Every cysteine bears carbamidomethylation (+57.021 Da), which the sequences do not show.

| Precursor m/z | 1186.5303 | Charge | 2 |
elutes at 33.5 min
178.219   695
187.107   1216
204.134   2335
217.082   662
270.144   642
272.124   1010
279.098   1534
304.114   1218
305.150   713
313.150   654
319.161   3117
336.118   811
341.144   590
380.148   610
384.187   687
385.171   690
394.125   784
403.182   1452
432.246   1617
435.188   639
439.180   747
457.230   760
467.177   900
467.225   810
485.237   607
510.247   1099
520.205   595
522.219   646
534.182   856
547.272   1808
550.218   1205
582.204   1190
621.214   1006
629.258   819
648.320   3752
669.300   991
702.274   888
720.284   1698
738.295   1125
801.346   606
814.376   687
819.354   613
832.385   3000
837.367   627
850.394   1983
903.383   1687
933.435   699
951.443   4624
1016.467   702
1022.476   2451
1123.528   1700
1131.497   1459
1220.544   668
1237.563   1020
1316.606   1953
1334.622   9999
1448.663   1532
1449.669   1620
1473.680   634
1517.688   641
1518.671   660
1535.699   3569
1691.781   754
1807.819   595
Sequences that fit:
1. VSTDYDGVSNPNTATW(+15.99)TDIDGK, 90%
Modifications: oxidation on W16
Formula: C100H150N26O41
Share of listed intensity explained: 78%
Precursor neutral mass: 2371.046 Da
Residues the ladder does not order: V1-S2, T3-D4, Y5-D6, G21-K22
Peaks accounted for: b2 187.11 | y2 204.13 | internal TD 217.08 | b3-H2O 270.14 | internal DGV 272.12 | internal DY 279.10 | internal STD 304.11 | internal PNT 313.15 | y3 319.16 | internal YDG 336.12 | internal TDY 380.15 | internal PNTA 384.19 | b4-H2O 385.17 | internal DYD 394.13 | b4 403.18 | y4 432.25 | internal YDGV 435.19 | internal STDY 467.18 | internal PNTAT 485.24 | internal TW(+15.99)TD 520.21 | y5 547.27 | y6 648.32 | b7-H2O 720.28 | b7 738.30 | b8-H2O 819.35 | y7-H2O 832.39 | b8 837.37 | y7 850.39 | y8-H2O 933.44 | y8 951.44 | y9 1022.48 | y10 1123.53 | y11-NH3 1220.54 | y11 1237.56 | y12-H2O 1316.61 | y12 1334.62 | y13 1448.66 | y13 isotope 1449.67 | y14-H2O 1517.69 | y14-NH3 1518.67 | y14 1535.70 | y16 1691.78

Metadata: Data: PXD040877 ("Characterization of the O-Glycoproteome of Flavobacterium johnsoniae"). Organism(s): Flavobacterium johnsoniae UW101. Experimental condition: strain: UW101; extract: SDS-PAGE gel bands, trypsin digest. The enzyme used for digestion was trypsin. Instrument | Orbitrap Fusion Lumos.